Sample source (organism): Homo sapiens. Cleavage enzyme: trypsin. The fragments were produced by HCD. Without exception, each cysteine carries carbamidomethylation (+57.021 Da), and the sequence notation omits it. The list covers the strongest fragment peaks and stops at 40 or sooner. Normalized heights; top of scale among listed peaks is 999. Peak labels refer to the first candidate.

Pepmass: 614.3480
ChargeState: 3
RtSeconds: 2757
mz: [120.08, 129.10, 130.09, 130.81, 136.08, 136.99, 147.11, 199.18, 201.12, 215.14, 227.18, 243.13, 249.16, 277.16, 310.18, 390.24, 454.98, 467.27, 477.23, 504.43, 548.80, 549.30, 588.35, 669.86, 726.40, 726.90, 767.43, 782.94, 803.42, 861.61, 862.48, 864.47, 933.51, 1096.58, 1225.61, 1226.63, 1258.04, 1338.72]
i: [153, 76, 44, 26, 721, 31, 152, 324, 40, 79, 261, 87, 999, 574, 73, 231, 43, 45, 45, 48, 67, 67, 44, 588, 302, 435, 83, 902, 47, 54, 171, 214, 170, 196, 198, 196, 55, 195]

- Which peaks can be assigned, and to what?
  * 147.11 = y1
* 310.18 = y2
* 862.48 = y7
* 933.51 = y8
* 467.27 = y8^2
* 1096.58 = y9
* 548.80 = y9^2
* 1225.61 = y10
* 1338.72 = y11
* 669.86 = y11^2
* 726.40 = y12^2
* 782.94 = y13^2
* 864.47 = y14^2
* 277.16 = b2
* 390.24 = b3
* 129.10 = y1-H2O
* 130.09 = y1-NH3
* 249.16 = a2
* 199.18 = int LI-CO
* 215.14 = int LE-CO
* 227.18 = int LI
* 243.13 = int LE
* 477.23 = int LEYA
* 136.08 = Y immonium
* 549.30 = y9^2 iso1
* 726.90 = y12^2 iso1

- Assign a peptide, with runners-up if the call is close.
  1. IYLILEYAPRGELYK	0.99

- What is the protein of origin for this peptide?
  Aurora kinase B (AURKB, Q96GD4), residues 150 to 164.

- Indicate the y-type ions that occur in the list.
  y1, y2, y7, y8, y9, y10, y11, y12, y13 and y14.

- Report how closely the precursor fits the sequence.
  Against the calculated m/z of 614.3451, the error is +4.7 ppm.